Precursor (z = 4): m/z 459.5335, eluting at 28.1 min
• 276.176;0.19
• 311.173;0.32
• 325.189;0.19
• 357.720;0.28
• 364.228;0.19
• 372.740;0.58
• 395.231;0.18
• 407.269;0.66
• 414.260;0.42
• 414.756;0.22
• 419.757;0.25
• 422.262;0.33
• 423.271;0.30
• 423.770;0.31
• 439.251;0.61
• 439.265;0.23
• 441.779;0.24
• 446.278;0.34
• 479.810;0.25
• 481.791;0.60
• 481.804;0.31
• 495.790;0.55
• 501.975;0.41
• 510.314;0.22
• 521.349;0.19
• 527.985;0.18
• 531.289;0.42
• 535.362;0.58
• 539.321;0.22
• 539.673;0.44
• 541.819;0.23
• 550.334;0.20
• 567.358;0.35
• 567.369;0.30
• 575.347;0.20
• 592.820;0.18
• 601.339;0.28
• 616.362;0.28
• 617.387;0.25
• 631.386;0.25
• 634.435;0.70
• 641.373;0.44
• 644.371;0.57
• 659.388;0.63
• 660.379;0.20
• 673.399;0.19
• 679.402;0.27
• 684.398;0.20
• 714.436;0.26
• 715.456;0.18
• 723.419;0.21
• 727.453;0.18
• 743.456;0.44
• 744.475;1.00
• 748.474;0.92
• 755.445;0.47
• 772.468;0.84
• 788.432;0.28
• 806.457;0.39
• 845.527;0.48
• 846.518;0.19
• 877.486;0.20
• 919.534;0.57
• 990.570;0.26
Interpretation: AFKSRISSLPNVKKFL
Confidence: strong, 90%
PTMs: none
Calculated monoisotopic mass: 1834.0829 Da
Precursor mass error: +12.0 ppm
Intensity explained: 35%
Cleavages seen: 7 of 15
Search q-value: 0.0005
Neutral mass: 1834.105 Da
Annotated peaks: y3 407.269, y4 535.362, y5 634.435, y6 748.474, y7 845.527, y7 2+ 423.271, y8 2+ 479.810, y14 3+ 539.673, b8 877.486, b8 2+ 439.251, b9 990.570, b9 2+ 495.790, b11 2+ 601.339, y7-NH3 2+ 414.756, b11-NH3 2+ 592.820, int PNV 311.173, int LPN 325.189, int PNVK 439.265, int PNVKKF 714.436, y7 2+ M+1 423.770

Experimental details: Organism(s): Mus musculus. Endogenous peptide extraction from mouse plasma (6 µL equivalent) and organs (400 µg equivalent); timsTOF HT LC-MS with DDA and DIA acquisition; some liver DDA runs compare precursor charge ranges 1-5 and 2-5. Digestion: none; peptides measured without protease treatment. The experiment used timsTOF HT as its mass spectrometer.